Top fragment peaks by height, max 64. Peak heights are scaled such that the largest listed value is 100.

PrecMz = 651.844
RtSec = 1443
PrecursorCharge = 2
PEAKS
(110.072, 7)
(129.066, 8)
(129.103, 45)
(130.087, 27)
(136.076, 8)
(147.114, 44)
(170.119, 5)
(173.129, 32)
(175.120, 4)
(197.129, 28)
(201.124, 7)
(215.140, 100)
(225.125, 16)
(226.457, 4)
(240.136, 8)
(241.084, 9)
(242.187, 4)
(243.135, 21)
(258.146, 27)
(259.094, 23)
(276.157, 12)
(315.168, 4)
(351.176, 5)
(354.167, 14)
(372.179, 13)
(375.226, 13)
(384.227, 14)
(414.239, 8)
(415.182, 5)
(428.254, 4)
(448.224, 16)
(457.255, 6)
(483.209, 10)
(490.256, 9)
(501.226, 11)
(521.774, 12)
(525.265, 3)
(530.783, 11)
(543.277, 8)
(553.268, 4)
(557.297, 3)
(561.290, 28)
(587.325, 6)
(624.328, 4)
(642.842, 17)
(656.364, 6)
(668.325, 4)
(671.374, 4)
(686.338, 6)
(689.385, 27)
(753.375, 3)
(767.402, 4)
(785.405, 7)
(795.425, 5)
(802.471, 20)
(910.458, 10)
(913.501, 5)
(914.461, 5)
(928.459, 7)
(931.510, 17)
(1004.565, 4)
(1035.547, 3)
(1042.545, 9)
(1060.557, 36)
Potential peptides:
- EIEELKADVEK	0.99
Mods: none; Elemental formula: C56H95N13O22; Monoisotopic mass: 1301.6715 Da; Share of listed intensity explained: 76%; Cleavages seen: 10 of 10; Observed mass: 1301.673 Da; Order not shown by the fragments: none
Peak identities:
* 129.103 = y1-H2O
* 130.087 = y1-NH3
* 147.114 = y1
* 215.140 = a2
* 225.125 = b2-H2O
* 241.084 = internal EE-H2O
* 242.187 = internal LK
* 243.135 = b2
* 258.146 = y2-H2O
* 259.094 = internal EE
* 276.157 = y2
* 315.168 = internal KAD
* 354.167 = b3-H2O
* 372.179 = b3
* 375.226 = y3
* 414.239 = internal KADV
* 415.182 = internal ADVE
* 428.254 = internal LKAD
* 457.255 = y8-H2O++
* 483.209 = b4-H2O
* 490.256 = y4
* 501.226 = b4
* 521.774 = y9-H2O++
* 530.783 = y9++
* 543.277 = y5-H2O
* 561.290 = y5
* 587.325 = y10++
* 642.842 = p-H2O++
* 671.374 = y6-H2O
* 689.385 = y6
* 795.425 = b7-H2O
* 802.471 = y7
* 910.458 = b8-H2O
* 913.501 = y8-H2O
* 928.459 = b8
* 931.510 = y8
* 1042.545 = y9-H2O
* 1060.557 = y9

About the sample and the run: Digestion: trypsin. MS/MS fragmentation: HCD.